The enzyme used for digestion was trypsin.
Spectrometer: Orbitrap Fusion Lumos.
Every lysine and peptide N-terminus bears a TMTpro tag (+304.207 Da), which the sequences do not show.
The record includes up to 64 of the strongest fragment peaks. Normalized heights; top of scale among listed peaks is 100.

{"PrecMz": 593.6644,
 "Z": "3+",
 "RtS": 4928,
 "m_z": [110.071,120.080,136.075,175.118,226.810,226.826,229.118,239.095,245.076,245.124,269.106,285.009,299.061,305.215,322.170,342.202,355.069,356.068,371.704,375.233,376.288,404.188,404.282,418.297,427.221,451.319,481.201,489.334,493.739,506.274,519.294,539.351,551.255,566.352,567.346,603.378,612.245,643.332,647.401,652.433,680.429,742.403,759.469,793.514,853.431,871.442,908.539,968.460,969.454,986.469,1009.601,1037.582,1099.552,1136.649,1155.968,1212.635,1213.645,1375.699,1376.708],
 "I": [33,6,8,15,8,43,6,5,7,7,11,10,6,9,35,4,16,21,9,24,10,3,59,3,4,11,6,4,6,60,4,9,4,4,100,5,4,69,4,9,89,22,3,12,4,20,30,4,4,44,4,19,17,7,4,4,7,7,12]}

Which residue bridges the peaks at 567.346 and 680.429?
The residue matching the gap of 113.083 is leucine or isoleucine (L/I), residue mass 113.084.

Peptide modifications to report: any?
None to report.

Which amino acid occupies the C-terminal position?
Arginine [R].

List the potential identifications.
VYLIDEVHMLSR
Confidence: secure

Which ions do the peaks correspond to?
567.346 b2; 680.429 b3; 643.332 y5; 506.274 y4; 404.282 b1; 986.469 y8; 322.170 y5^2+; 110.071 H immonium; 908.539 b5; 375.233 y3; 742.403 y6; 871.442 y7; 1037.582 b6; 1099.552 y9; 175.118 y1; 793.514 b4; 1376.708 y11 M+1; 269.106 HM internal; 376.288 a1; 539.351 a2; 652.433 a3; 305.215 whole tag; 371.704 y6^2+; 136.075 Y immonium; 1375.699 y11; 245.124 y2-NH3; 1136.649 b7; 245.076 DE internal; 229.118 ID internal; 481.201 DEVH internal; 493.739 y8^2+; 342.202 LID internal; 1212.635 y10; 427.221 y7-H2O^2+; 853.431 y7-H2O; 968.460 y8-H2O